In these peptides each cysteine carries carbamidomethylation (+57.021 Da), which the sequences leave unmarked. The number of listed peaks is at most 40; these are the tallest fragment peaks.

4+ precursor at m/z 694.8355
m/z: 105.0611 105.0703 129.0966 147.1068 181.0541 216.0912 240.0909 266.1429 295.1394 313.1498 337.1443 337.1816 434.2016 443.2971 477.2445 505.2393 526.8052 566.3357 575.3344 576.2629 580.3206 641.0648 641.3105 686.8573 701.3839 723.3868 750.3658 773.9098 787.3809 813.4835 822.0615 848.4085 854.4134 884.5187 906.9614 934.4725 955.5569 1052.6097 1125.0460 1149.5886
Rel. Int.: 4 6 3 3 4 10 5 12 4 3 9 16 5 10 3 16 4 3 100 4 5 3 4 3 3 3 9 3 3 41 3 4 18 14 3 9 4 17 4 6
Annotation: y13++ (723.3868) | y14++ +T (773.9098) | y16++ +HE (906.9614) | y20++ (1125.0460) | y20+++ (750.3658) | y22+++ +SQ (822.0615) | y23+++ +P (854.4134) | y23++++ (641.0648) | b3 +SQP (313.1498) | b3-H2O (295.1394) | y23++++ isotope (641.3105)
Peptide matches: {"SQPSQPSDHHETPPAAPDRNPQNIR": "90%"}
Error: +2.0 ppm
Measured neutral mass: 2775.313 Da
Order not shown by the fragments: S1-Q2, S4-Q5, P6-H9, H10-E11, P13-R25

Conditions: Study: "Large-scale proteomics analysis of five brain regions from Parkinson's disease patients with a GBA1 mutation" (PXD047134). Species: Homo sapiens. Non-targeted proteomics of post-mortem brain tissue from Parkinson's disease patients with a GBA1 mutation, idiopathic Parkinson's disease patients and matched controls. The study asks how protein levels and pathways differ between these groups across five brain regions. Sample details: material: brain tissue; clinical group: idiopathic Parkinson's disease. Digestion protease: trypsin. Precursors were fragmented using HCD; instrument: Q Exactive HF.